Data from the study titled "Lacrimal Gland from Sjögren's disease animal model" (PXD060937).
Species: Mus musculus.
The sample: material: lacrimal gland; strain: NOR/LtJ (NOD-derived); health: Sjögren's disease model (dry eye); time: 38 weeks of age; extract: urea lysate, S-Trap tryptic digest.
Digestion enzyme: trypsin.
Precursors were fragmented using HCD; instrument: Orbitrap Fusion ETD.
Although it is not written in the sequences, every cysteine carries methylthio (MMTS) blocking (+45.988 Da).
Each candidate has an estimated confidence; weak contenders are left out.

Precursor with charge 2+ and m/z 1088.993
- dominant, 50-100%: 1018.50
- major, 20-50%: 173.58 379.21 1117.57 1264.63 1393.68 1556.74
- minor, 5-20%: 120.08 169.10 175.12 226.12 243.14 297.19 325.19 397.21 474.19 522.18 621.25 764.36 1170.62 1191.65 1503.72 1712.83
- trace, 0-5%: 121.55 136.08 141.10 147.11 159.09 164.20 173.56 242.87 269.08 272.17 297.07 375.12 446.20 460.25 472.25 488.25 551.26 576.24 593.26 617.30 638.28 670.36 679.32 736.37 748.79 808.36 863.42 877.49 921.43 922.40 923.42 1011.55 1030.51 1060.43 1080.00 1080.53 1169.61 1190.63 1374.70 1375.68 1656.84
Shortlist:
  FCPAGVYEFVPLEQGDGFR (0.99)
Modified residues: only the fixed ones; Calculated monoisotopic mass: 2175.9758 Da; Bond coverage: 14 of 18; Protein match: Electron transfer flavoprotein-ubiquinone oxidoreductase, mitochondrial (Etfdh, Q921G7); Location: 559-577; Species: Mus musculus; Precursor neutral mass: 2175.971 Da; Residues the ladder does not order: F1-C2, P3-A4, G15-D16, G17-F18
Explained peaks:
| m/z | ion |
|---|---|
| 175.12 | y1 |
| 379.21 | y3 |
| 551.26 | y5 |
| 679.32 | y6 |
| 808.36 | y7 |
| 921.43 | y8 |
| 1018.50 | y9 |
| 1117.57 | y10 |
| 1264.63 | y11 |
| 1393.68 | y12 |
| 1556.74 | y13 |
| 1712.83 | y15 |
| 297.07 | b2 |
| 522.18 | b5 |
| 621.25 | b6 |
| 1060.43 | b9 |
| 1375.68 | y12-18 |
| 269.08 | a2 |
| 593.26 | a6 |
| 1080.00 | parent-18^2 |
| 141.10 | PA-28 internal |
| 169.10 | PA internal |
| 226.12 | PAG internal |
| 325.19 | PAGV internal |
| 375.12 | CPAG internal |
| 488.25 | PAGVY internal |
| 617.30 | PAGVYE internal |
| 120.08 | imm F |
| 136.08 | imm Y |